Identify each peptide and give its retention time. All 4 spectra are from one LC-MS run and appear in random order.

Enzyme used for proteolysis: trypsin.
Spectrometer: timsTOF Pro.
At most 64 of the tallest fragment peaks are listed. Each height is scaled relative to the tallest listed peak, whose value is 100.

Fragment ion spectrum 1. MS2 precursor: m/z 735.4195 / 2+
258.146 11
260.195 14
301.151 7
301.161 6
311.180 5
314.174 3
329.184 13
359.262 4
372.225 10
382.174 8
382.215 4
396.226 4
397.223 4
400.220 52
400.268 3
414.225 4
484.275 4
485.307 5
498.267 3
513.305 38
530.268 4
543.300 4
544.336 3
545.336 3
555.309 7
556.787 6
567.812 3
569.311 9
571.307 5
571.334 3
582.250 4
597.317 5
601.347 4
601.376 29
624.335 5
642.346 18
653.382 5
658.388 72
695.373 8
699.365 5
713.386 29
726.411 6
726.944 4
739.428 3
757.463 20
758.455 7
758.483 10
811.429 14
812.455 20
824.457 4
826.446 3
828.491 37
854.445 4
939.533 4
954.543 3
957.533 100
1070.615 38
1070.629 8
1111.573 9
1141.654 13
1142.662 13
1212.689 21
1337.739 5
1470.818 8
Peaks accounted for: {"260.195": "y2 +KL", "359.262": "y3 +V", "544.336": "y5 +NA", "601.376": "y6 +G", "658.388": "y7 +G", "757.463": "y8 +V", "828.491": "y9 +A", "957.533": "y10 +E", "1070.615": "y11 +I", "1141.654": "y12 +A", "571.334": "y12++", "1212.689": "y13 +A", "258.146": "b3 +SAV", "329.184": "b4 +A", "400.220": "b5 +A", "513.305": "b6 +I", "642.346": "b7 +E", "713.386": "b8 +A", "812.455": "b9 +V", "1111.573": "b13", "939.533": "y10-H2O", "382.215": "b5-H2O", "624.335": "b7-H2O", "695.373": "b8-H2O", "372.225": "a5", "485.307": "a6", "726.411": "precursor-H2O++", "314.174": "internal-AIE", "1142.662": "y12 isotope"}
Candidates:
1. SAVAAIEAVGGNAVKL	99%
Recorded at 58.1 min

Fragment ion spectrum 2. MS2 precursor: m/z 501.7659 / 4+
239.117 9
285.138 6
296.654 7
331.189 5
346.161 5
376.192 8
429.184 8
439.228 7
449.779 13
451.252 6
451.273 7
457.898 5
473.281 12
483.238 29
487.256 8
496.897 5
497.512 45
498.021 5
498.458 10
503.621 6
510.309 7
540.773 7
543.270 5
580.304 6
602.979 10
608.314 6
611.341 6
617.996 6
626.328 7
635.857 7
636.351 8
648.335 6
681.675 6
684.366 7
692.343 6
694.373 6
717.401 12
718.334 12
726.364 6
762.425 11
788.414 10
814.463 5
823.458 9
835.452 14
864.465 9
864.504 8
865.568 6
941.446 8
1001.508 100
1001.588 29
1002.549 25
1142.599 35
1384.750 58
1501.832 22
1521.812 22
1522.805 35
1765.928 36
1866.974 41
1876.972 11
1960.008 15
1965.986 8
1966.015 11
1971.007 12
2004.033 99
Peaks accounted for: {"451.273": "y3 +YLR", "823.458": "y6 +PQF", "1142.599": "y8 +YR", "635.857": "y9++ +K", "1384.750": "y10 +N", "1521.812": "y11 +H", "1765.928": "y13 +PF", "1866.974": "y14 +T", "239.117": "b2 +HT", "483.238": "b4 +PF", "684.366": "y10-NH3++", "497.512": "precursor-NH3++++", "2004.033": "precursor", "543.270": "internal-HNKY", "1522.805": "y11 isotope"}
Candidates:
1. HTPFHNKYRPQFYLR	99%
Recorded at 24.1 min

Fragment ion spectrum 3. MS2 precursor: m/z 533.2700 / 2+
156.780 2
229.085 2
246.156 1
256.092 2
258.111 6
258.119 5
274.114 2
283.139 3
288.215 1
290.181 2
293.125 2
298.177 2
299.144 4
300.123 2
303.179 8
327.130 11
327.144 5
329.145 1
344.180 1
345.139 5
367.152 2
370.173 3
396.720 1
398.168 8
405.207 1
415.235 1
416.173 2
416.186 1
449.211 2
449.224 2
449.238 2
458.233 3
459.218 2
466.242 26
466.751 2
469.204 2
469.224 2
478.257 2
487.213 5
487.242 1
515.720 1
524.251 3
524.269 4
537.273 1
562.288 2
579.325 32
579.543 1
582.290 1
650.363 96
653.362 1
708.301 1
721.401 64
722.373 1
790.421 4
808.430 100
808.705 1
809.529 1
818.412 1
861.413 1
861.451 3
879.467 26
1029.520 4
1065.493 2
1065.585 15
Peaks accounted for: {"246.156": "y2 +AR", "303.179": "y3 +G", "466.242": "y4 +Y", "579.325": "y5 +I", "650.363": "y6 +A", "721.401": "y7 +A", "808.430": "y8 +S", "879.467": "y9 +A", "258.111": "b3 +DAA", "345.139": "b4 +S", "416.173": "b5 +A", "487.213": "b6 +A", "449.211": "y4-NH3", "790.421": "y8-H2O", "861.451": "y9-H2O", "466.751": "y10-H2O++", "327.130": "b4-H2O", "398.168": "b5-H2O", "469.204": "b6-H2O", "582.290": "b7-H2O", "459.218": "a6", "524.269": "precursor-H2O++"}
Candidates:
1. DAASAAIYGAR	99%
Recorded at 22.8 min

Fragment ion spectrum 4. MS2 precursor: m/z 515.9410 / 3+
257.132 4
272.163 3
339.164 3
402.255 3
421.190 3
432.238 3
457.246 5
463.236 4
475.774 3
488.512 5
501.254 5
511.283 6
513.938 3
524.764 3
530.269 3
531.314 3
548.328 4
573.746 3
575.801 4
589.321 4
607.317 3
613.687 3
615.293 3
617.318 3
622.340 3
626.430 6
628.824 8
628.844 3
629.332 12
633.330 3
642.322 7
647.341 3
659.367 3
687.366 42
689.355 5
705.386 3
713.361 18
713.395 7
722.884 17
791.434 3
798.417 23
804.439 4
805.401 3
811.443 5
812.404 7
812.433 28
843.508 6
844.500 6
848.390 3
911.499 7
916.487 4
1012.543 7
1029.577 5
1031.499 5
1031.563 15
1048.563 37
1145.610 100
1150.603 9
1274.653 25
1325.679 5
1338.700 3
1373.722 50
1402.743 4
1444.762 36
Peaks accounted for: {"457.246": "y3 +YFK", "798.417": "y7", "911.499": "y8 +I", "1048.563": "y9 +H", "1145.610": "y10 +P", "1274.653": "y11 +E", "1373.722": "y12 +V", "687.366": "y12++", "1444.762": "y13 +A", "722.884": "y13++", "272.163": "b3 +TAV", "628.824": "y11-H2O++", "629.332": "y11-H2O++ isotope"}
Candidates:
1. TAVEPHIGGVQYFK	98%
Recorded at 37.7 min